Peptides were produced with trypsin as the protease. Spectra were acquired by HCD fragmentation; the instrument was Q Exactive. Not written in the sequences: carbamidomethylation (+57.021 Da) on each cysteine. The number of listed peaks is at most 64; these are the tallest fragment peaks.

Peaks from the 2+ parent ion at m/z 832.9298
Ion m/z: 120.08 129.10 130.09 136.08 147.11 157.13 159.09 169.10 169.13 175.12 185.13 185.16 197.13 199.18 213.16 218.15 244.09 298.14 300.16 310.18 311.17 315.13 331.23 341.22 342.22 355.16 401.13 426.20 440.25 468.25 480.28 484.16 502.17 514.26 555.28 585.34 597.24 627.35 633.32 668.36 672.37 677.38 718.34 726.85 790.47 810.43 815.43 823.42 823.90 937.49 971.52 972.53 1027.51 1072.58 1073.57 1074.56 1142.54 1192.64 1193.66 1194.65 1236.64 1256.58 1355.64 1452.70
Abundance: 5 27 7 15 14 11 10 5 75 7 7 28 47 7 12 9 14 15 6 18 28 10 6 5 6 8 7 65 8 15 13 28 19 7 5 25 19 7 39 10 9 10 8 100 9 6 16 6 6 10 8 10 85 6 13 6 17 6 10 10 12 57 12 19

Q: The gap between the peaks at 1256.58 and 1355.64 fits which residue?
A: Subtraction gives 99.06, which matches the residue mass of valine (V) (99.07).

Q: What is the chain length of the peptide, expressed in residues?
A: 15 residues in total.

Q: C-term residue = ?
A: Lysine (K)

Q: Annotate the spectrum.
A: 147.11: y1 | 310.18: y2 | 480.28: y4 | 627.35: y5 | 815.43: y7 | 1027.51: y9 | 514.26: y9++ | 1142.54: y10 | 1256.58: y11 | 1355.64: y12 | 1452.70: y13 | 726.85: y13++ | 213.16: b2 | 129.10: y1-H2O | 130.09: y1-NH3 | 718.34: y13-NH3++ | 185.16: a2 | 311.17: int. PVN | 426.20: int. PVND | 120.08: immonium F | 136.08: immonium Y

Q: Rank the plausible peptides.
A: LVPVNDPDSTFGLYK
Certainty: 99%
Lower-ranked matches: none close

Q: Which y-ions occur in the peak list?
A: y1, y2, y4, y5, y7, y9, y10, y11, y12 and y13.

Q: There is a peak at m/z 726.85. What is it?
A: The signal at m/z 726.85 is annotated y13++: the last 13 residues (PVNDPDSTFGLYK), charge 2+.

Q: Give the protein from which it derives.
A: 6-phosphogluconolactonase (PSYICH_LOCUS2358, A0A9P0G4B4), residues 70 to 84.

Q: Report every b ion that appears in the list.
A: b2.